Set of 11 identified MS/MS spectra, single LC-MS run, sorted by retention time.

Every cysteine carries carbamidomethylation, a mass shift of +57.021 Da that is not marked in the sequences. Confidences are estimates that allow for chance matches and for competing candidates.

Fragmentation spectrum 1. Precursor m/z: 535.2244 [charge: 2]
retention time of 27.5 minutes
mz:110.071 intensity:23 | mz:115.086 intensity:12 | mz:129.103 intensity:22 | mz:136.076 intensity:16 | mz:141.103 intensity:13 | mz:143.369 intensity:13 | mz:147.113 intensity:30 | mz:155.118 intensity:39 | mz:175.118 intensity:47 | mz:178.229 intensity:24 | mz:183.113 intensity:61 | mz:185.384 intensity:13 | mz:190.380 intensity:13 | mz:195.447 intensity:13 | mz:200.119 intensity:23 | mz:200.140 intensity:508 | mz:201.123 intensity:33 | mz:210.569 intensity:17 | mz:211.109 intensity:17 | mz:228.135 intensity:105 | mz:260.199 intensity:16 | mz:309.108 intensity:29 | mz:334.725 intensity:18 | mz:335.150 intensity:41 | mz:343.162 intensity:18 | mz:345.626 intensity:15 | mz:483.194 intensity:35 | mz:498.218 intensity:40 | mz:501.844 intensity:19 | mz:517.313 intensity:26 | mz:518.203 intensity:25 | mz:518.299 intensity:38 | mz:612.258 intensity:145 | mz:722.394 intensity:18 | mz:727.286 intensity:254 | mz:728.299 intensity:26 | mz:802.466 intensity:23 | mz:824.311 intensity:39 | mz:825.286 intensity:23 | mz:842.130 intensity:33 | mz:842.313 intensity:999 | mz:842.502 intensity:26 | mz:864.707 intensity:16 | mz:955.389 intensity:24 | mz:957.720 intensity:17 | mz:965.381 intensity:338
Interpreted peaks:
y1: 175.118
y2: 335.150
y3: 498.218
y4: 612.258
y5: 727.286
y6: 842.313
y7: 955.389
b2: 228.135
b3: 343.162
y6-NH3: 825.286
b2-NH3: 211.109
a2: 200.140
imm Y: 136.076
Putative peptide: NLDDNYCR (0.99)
Error: +4.5 ppm | Explained intensity: 67% | Bonds covered: 7 of 7

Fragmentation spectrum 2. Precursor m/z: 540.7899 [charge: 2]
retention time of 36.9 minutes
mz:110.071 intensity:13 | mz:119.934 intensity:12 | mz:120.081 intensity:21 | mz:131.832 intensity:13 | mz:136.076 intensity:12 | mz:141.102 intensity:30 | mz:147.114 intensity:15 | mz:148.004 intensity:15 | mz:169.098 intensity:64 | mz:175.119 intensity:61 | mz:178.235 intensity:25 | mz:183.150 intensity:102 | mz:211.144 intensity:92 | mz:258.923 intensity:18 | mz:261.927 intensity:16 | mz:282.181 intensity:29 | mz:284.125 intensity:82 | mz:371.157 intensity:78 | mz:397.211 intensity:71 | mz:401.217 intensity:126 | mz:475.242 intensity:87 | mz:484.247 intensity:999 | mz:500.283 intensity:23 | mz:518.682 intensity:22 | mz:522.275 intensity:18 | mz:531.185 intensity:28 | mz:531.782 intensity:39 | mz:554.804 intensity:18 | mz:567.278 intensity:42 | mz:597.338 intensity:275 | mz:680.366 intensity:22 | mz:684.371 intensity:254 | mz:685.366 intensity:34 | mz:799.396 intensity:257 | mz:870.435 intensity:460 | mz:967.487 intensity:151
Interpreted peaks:
y1: 175.119
y3: 401.217
y4: 500.283
y5: 597.338
y6: 684.371
y7: 799.396
y8: 870.435
y9: 967.487
b2: 211.144
b3: 282.181
b4: 397.211
b5: 484.247
b7: 680.366
y9-H2O²⁺: 475.242
a2: 183.150
parent-H2O²⁺: 531.782
PA-CO internal: 141.102
PA internal: 169.098
PAD internal: 284.125
PADS internal: 371.157
PADSPV internal: 567.278
Putative peptide: LPADSPVPER (0.99)
Error: +3.8 ppm | Explained intensity: 92% | Bonds covered: 8 of 9

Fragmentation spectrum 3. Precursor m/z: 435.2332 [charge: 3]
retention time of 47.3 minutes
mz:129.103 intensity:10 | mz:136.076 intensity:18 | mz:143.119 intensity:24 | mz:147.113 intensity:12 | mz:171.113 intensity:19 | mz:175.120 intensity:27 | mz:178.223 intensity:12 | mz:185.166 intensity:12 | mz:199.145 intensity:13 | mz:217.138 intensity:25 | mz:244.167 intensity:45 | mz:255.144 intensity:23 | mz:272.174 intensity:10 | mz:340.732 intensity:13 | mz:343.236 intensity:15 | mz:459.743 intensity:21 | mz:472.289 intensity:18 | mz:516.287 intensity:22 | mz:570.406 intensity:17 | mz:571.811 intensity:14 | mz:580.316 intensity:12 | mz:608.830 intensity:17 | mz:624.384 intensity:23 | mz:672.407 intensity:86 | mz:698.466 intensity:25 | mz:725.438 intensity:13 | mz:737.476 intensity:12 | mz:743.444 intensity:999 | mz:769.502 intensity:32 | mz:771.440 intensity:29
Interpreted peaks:
y1: 175.120
y7²⁺: 459.743
y8²⁺: 516.287
y9²⁺: 580.316
y10²⁺: 608.830
y6-H2O: 771.440
y9-NH3²⁺: 571.811
Putative peptide: SGQIEVIMDRR (0.90)
Error: +4.9 ppm | Explained intensity: 9% | Bonds covered: 5 of 10

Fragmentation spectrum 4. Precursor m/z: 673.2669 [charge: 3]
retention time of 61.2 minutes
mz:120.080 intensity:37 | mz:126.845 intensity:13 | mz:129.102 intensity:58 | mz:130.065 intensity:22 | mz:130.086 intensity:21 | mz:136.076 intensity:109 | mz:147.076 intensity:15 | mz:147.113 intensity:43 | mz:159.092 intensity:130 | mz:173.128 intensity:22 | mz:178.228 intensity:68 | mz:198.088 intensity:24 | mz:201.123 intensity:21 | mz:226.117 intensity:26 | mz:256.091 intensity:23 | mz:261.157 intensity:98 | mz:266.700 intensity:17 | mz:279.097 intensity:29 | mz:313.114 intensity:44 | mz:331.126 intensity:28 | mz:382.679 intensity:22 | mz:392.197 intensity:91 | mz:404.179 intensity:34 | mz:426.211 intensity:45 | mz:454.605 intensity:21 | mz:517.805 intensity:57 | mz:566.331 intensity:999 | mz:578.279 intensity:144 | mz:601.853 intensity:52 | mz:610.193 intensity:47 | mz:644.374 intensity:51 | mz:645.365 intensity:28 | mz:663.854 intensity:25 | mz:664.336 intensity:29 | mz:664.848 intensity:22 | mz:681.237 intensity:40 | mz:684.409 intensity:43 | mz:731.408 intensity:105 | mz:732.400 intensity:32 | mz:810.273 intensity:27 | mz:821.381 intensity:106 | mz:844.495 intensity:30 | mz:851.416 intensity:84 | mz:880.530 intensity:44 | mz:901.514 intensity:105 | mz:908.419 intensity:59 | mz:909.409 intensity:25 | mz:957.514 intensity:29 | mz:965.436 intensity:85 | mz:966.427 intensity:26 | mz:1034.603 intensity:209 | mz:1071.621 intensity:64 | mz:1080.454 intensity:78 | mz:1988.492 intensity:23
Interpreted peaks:
y1: 147.113
y2: 261.157
y3: 392.197
y4: 578.279
y5²⁺: 382.679
y6: 821.381
y7: 908.419
y8: 965.436
y9: 1080.454
b2: 279.097
b5: 610.193
b6: 681.237
b7: 810.273
y1-H2O: 129.102
y1-NH3: 130.086
imm Y: 136.076
imm W: 159.092
Putative peptide: YDGNCAEQDGSGWWMNK (0.99)
Error: +2.9 ppm | Explained intensity: 32% | Bonds covered: 13 of 16

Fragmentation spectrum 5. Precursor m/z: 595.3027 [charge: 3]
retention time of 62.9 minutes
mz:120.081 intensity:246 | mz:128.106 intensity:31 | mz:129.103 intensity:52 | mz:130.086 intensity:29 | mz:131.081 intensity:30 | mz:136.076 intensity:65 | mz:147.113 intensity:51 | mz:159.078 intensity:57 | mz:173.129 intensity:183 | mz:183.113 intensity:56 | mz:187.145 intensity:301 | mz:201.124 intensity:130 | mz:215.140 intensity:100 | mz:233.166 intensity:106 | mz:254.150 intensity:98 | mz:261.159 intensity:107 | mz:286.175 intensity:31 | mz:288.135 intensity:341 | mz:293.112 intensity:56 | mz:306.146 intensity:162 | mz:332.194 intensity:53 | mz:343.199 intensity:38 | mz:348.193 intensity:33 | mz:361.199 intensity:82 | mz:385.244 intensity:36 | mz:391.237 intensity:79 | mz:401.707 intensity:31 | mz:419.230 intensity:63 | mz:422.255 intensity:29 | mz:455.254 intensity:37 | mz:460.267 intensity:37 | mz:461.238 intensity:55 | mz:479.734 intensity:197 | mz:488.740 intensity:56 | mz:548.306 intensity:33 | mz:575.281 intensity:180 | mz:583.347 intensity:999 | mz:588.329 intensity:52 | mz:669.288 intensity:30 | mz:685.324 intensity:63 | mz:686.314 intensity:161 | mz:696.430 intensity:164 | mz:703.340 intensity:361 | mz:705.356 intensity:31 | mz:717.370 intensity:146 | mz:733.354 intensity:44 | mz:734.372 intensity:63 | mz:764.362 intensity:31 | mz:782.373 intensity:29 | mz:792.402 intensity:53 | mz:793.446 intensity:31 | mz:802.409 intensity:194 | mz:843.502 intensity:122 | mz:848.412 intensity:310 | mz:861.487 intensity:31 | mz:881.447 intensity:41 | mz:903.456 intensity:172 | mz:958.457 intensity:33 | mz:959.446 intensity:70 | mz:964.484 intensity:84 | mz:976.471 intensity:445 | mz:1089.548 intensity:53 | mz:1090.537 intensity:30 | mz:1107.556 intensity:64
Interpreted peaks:
y1: 147.113
y2: 261.159
y2²⁺: 131.081
y3: 332.194
y4: 461.238
y5: 575.281
y6: 703.340
y7: 802.409
y7²⁺: 401.707
y8: 903.456
y10: 1107.556
y14²⁺: 792.402
b2: 201.124
b4: 385.244
b5: 548.306
b7: 734.372
b8: 881.447
y1-H2O: 129.103
y1-NH3: 130.086
y6-H2O: 685.324
y6-NH3: 686.314
y10-H2O: 1089.548
y10-NH3: 1090.537
b2-H2O: 183.113
b3-H2O: 254.150
b9-H2O: 964.484
a2: 173.129
TAL internal: 286.175
GFT-H2O internal: 288.135
GFT internal: 306.146
ALY internal: 348.193
imm F: 120.081
imm Y: 136.076
Putative peptide: VTALYEGFTVQNEANK (0.99)
Error: +4.2 ppm | Explained intensity: 47% | Bonds covered: 13 of 15

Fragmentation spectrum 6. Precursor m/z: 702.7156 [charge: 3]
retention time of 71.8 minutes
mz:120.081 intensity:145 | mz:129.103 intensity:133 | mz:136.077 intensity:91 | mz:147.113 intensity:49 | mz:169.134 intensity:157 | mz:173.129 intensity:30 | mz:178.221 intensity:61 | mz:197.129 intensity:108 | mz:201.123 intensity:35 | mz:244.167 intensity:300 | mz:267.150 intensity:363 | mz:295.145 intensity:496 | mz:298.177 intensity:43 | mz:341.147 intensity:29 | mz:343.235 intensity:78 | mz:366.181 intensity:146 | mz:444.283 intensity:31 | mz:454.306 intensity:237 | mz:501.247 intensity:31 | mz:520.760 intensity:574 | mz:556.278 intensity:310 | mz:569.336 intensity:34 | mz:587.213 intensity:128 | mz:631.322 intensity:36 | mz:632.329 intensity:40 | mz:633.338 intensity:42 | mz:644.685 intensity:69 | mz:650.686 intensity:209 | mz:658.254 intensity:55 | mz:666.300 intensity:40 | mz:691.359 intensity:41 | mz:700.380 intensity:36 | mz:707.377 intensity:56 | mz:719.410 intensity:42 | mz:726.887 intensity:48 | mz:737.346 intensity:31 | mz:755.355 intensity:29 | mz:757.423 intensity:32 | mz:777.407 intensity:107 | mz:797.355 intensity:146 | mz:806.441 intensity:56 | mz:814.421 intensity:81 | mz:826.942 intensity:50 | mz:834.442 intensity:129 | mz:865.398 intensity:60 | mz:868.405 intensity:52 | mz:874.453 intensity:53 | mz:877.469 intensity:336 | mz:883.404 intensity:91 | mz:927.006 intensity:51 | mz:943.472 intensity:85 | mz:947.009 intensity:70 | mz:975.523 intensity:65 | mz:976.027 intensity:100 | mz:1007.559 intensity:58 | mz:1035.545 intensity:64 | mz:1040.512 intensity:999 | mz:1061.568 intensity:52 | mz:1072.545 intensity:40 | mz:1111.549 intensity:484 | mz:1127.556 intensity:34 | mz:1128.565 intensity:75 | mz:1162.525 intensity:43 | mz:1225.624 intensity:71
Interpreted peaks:
y1: 147.113
y9: 1007.559
y11: 1225.624
y13²⁺: 691.359
y14²⁺: 726.887
y15²⁺: 777.407
y16²⁺: 826.942
y17²⁺: 877.469
y18²⁺: 927.006
y19²⁺: 975.523
y19³⁺: 650.686
a2: 129.103
imm F: 120.081
y19²⁺+i: 976.027
Putative peptide: GVPVTVTAGVSMSQDAAFLKK (0.90)
Error: +2.8 ppm | Explained intensity: 19% | Bonds covered: 10 of 20
Probably co-isolated: EGAAHAFAQYNLDQFTPVK (3+, m/z 703.01): y3 343.235, y4 444.283, y6 719.410, b8 755.355, y7 834.442, y9 1061.568

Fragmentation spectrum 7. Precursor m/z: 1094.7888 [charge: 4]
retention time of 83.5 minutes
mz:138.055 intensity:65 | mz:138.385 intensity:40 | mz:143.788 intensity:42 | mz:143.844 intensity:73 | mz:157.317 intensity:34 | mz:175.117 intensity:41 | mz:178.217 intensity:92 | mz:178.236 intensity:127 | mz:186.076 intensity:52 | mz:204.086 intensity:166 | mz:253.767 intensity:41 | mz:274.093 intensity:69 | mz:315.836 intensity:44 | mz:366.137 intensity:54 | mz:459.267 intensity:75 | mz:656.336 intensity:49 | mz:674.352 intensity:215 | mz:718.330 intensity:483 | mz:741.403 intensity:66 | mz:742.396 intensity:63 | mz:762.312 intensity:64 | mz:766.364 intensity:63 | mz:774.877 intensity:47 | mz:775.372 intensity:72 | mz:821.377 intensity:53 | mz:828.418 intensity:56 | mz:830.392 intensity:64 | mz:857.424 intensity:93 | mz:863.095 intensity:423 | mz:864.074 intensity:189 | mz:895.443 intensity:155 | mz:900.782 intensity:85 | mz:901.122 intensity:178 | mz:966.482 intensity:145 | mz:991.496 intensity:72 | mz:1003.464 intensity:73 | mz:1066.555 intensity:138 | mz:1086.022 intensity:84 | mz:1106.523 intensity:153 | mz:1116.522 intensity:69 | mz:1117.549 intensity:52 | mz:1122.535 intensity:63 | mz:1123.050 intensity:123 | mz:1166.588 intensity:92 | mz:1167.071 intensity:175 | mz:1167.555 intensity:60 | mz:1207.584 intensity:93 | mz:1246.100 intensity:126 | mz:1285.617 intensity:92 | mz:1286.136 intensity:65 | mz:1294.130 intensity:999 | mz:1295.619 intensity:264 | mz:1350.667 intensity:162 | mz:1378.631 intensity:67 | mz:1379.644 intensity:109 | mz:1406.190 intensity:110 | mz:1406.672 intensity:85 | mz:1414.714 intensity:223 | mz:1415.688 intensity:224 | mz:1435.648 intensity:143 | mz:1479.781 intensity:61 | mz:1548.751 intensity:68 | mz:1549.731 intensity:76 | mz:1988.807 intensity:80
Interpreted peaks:
y1: 175.117
y16²⁺: 966.482
y19²⁺: 1123.050
y20²⁺: 1166.588
y23²⁺: 1294.130
y23³⁺: 863.095
y24²⁺: 1350.667
y24³⁺: 900.782
y25²⁺: 1414.714
b4: 459.267
b6: 674.352
b8: 828.418
b9: 991.496
b10: 1106.523
b11: 1207.584
b13: 1378.631
b14: 1435.648
b15: 1548.751
y18-NH3²⁺: 1086.022
y23-NH3²⁺: 1285.617
y25-NH3²⁺: 1406.190
b6-H2O: 656.336
y24³⁺+i: 901.122
b13+i: 1379.644
Putative peptide: TPFITNPGYDTGNGIQLPGTSGQQPSLGQQMIFEEHGFRR (0.85)
Error: +4.1 ppm | Explained intensity: 50% | Bonds covered: 15 of 39

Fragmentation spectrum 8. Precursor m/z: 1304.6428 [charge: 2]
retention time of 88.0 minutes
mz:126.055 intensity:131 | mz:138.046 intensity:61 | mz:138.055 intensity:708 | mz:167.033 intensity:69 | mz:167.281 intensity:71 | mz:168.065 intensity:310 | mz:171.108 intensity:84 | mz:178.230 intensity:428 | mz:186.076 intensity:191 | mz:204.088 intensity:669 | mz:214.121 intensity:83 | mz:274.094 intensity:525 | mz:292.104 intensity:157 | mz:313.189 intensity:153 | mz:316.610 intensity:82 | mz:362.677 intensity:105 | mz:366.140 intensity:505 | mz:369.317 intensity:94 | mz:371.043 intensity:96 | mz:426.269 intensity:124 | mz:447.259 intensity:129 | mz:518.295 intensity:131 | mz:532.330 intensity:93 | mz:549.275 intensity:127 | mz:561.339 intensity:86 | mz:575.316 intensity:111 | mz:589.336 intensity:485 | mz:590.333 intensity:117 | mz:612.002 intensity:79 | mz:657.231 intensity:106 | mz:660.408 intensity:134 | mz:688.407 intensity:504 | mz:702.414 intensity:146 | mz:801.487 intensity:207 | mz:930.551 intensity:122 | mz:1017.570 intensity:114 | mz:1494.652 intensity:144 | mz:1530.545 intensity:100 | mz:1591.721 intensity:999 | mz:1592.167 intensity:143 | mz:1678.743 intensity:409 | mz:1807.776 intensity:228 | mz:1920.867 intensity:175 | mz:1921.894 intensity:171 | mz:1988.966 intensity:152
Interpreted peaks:
y4: 549.275
y13: 1494.652
y14: 1591.721
y15: 1678.743
y16: 1807.776
y17: 1920.867
b4: 447.259
b5: 518.295
b6: 589.336
b7: 688.407
b8: 801.487
b10: 1017.570
a6: 561.339
a7: 660.408
VAAA internal: 313.189
Putative peptide: LYVAAAVIESPGGEMEEAELTSWR (0.90)
Error: +7.0 ppm | Explained intensity: 41% | Bonds covered: 9 of 23

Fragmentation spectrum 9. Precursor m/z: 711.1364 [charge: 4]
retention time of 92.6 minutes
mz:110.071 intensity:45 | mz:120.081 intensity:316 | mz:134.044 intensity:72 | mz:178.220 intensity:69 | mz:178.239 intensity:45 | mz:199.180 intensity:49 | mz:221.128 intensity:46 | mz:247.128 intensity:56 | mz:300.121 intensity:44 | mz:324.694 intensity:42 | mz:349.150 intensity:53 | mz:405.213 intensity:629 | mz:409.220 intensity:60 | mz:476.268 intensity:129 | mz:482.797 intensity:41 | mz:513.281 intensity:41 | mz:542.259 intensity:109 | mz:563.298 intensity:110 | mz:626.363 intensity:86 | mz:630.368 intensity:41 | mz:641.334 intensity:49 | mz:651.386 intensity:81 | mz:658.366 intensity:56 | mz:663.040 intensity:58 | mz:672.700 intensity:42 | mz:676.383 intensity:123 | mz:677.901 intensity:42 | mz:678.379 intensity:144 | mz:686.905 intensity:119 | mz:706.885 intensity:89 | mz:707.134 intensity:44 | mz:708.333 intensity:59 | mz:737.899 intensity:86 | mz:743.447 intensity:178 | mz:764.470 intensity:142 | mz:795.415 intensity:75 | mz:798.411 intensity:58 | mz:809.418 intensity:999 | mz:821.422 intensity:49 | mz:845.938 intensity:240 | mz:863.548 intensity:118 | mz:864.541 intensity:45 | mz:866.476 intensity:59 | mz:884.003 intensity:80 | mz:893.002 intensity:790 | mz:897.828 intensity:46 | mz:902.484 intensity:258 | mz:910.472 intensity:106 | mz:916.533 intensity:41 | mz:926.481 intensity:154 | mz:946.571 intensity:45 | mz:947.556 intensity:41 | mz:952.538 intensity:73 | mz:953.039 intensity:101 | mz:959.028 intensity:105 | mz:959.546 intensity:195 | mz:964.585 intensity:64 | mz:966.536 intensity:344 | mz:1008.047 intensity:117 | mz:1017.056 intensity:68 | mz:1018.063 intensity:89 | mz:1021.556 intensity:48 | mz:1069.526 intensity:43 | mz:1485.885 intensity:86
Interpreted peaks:
y11²⁺: 737.899
y12²⁺: 795.415
y13²⁺: 845.938
y14²⁺: 902.484
y15²⁺: 959.028
b4: 513.281
b5: 626.363
b9-NH3: 1021.556
parent-NH3⁴⁺: 706.885
imm H: 110.071
imm F: 120.081
parent-NH3⁴⁺+i: 707.134
Putative peptide: VHYILNGQILTDERELTFYYLIK (0.90)
Error: +1.8 ppm | Explained intensity: 18% | Bonds covered: 7 of 22

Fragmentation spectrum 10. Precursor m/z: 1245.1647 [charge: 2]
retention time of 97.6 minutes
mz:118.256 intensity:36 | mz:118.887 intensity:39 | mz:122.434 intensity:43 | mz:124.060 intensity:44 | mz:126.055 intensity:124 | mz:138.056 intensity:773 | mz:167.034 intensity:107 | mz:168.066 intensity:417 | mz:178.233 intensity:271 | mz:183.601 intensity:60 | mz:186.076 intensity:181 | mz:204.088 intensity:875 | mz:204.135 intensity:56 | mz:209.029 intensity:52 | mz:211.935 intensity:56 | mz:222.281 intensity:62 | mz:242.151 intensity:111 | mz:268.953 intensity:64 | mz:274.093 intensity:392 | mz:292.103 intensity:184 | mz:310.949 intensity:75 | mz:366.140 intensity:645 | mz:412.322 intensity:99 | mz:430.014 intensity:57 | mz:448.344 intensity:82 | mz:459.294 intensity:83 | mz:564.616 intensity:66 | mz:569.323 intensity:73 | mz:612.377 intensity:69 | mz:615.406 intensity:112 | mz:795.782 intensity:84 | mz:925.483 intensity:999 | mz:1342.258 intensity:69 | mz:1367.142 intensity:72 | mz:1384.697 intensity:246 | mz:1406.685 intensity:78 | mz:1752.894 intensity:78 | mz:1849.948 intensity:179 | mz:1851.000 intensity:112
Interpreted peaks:
y2: 204.135
y5: 459.294
y13: 1384.697
y17: 1752.894
y18: 1849.948
y18²⁺: 925.483
b2: 242.151
b5: 569.323
Putative peptide: LQLVDAPPASLPDLQDVEEALAGK (0.90)
Error: +3.5 ppm | Explained intensity: 25% | Bonds covered: 7 of 23

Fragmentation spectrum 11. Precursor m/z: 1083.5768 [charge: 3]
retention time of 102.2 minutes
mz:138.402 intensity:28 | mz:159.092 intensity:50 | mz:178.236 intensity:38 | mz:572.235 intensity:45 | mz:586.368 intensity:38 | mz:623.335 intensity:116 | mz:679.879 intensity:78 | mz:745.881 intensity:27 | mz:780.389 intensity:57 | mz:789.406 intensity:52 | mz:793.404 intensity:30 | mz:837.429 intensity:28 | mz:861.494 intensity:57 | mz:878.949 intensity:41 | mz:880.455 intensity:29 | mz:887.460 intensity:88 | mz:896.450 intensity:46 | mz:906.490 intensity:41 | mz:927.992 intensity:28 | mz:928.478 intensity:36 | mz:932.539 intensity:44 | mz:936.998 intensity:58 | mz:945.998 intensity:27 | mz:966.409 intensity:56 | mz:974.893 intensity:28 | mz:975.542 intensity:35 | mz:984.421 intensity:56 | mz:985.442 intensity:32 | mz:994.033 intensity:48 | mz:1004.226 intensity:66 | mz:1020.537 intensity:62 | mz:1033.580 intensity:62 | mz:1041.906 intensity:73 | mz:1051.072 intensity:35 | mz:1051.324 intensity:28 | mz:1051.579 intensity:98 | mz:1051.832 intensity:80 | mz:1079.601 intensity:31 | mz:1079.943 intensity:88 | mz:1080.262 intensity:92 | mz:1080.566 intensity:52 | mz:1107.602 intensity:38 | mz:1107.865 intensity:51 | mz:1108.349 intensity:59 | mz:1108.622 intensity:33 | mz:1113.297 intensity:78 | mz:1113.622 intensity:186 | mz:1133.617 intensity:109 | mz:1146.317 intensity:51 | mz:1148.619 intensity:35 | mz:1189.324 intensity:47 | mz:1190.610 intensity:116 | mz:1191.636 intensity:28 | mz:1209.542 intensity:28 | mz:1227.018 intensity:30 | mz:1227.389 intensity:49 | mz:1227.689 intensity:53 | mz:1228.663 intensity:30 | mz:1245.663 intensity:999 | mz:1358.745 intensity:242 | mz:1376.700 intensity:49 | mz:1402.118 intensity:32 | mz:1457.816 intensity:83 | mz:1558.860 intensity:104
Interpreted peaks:
y6: 586.368
y8: 861.494
y9: 932.539
y10: 1033.580
y11: 1148.619
y12: 1245.663
y12²⁺: 623.335
y13: 1358.745
y13²⁺: 679.879
y14: 1457.816
y15: 1558.860
y18²⁺: 936.998
y23²⁺: 1228.663
b7: 793.404
b8: 906.490
b9: 1020.537
b10: 1133.617
b11: 1190.610
b12: 1376.700
b13²⁺: 745.881
b14²⁺: 789.406
b16²⁺: 896.450
b17²⁺: 945.998
b19²⁺: 1051.072
y18-H2O²⁺: 927.992
b14-H2O²⁺: 780.389
b15-NH3²⁺: 837.429
b16-H2O²⁺: 887.460
b18-NH3²⁺: 994.033
imm W: 159.092
Putative peptide: GLAHLWDLNLGWNSLTVLPDTAFQGLAGLR (0.90)
Error: -1.7 ppm | Explained intensity: 61% | Bonds covered: 17 of 29

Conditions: Proteolysis was carried out with trypsin. Spectra were recorded on Orbitrap Fusion Lumos using HCD fragmentation.